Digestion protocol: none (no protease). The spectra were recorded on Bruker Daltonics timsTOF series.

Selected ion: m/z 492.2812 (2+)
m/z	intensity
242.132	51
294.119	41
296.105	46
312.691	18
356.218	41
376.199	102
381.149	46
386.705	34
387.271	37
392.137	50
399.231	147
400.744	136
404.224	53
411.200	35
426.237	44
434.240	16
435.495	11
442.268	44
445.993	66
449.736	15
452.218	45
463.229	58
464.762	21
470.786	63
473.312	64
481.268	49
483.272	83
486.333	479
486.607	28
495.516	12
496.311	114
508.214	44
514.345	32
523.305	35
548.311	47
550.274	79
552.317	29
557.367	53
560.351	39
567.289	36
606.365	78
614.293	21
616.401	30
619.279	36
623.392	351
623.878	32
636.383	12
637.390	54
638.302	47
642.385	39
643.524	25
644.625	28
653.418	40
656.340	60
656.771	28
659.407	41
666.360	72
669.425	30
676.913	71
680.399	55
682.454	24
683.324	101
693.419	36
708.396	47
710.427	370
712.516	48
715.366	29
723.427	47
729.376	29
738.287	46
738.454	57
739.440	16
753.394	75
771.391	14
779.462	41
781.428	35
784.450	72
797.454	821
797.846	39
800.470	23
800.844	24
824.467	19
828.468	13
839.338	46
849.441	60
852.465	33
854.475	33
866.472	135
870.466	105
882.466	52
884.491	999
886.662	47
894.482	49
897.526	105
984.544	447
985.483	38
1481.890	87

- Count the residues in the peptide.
  Residues: 9.

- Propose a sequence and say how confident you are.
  {"VSSSHVRVL": "almost certain, 99%"}

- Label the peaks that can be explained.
  387.271 y3 | 399.231 y7(2+) | 411.200 int(SSHV) | 434.240 y8-NH3(2+) | 483.272 precursor-H2O(2+) | 486.333 y4 | 606.365 y5-NH3 | 623.392 y5 | 710.427 y6 | 753.394 b7 | 797.454 y7 | 824.467 a8 | 852.465 b8 | 866.472 y8-H2O | 884.491 y8

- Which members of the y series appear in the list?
  y3, y4, y5, y6, y7 and y8.

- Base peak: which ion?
  That's y8 at m/z 884.491, in other words the last 8 residues (SSSHVRVL), charge 1+.

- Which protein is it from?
  CDP-diacylglycerol--glycerol-3-phosphate 3-phosphatidyltransferase, mitochondrial (PGS1, Q32NB8), residues 92 to 100.

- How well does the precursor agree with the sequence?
  The calculated value is m/z 492.2853, and the resulting error is -8.3 ppm.